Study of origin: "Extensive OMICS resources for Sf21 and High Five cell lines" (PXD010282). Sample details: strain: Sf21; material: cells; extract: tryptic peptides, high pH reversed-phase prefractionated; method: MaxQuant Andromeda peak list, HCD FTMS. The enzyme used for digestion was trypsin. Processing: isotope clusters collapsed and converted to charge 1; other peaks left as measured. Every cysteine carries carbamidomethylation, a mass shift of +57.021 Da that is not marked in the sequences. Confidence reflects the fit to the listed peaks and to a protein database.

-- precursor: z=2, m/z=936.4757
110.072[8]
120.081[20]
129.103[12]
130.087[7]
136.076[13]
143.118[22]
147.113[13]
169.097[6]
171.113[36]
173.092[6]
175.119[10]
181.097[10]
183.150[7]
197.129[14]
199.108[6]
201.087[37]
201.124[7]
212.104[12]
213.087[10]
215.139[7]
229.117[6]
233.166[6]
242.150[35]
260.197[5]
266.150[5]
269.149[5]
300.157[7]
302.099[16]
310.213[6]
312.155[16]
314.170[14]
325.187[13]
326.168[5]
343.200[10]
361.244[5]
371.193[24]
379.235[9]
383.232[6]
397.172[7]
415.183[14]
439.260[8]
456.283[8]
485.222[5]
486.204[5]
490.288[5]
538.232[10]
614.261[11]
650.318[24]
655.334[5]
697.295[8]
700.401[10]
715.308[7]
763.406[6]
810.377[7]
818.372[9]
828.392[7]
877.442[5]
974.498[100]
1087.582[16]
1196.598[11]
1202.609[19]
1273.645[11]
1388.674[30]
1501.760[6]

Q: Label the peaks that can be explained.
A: [(147.113, "y1 +K"), (260.197, "y2 +L"), (361.244, "y3 +T"), (490.288, "y4 +E"), (650.318, "y5 +C"), (763.406, "y6 +I"), (877.442, "y7 +N"), (974.498, "y8 +P"), (1087.582, "y9 +I"), (1202.609, "y10 +D"), (1273.645, "y11 +A"), (1388.674, "y12 +N[Deamidated]"), (1501.760, "y13 +L"), (171.113, "b2 +GL"), (242.150, "b3 +A"), (371.193, "b4 +E"), (129.103, "y1-H2O"), (130.087, "y1-NH3"), (143.118, "a2"), (343.200, "a4"), (173.092, "internal AE-CO"), (197.129, "internal TL-H2O"), (201.087, "internal AE"), (201.124, "internal LN[Deamidated]-CO"), (212.104, "internal PN"), (215.139, "internal TL"), (229.117, "internal LN[Deamidated]"), (300.157, "internal LN[Deamidated]A"), (302.099, "internal N[Deamidated]AD"), (314.170, "internal LAE"), (325.187, "internal IPN"), (415.183, "internal LN[Deamidated]AD"), (485.222, "internal PNIC"), (614.261, "internal PNICE"), (715.308, "internal PNICET")]

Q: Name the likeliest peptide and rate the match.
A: GLAELN[Deamidated]ADIPNICETLK
Est. probability: 0.99

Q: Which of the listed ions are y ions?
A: y1, y2, y3, y4, y5, y6, y7, y8, y9, y10, y11, y12 and y13.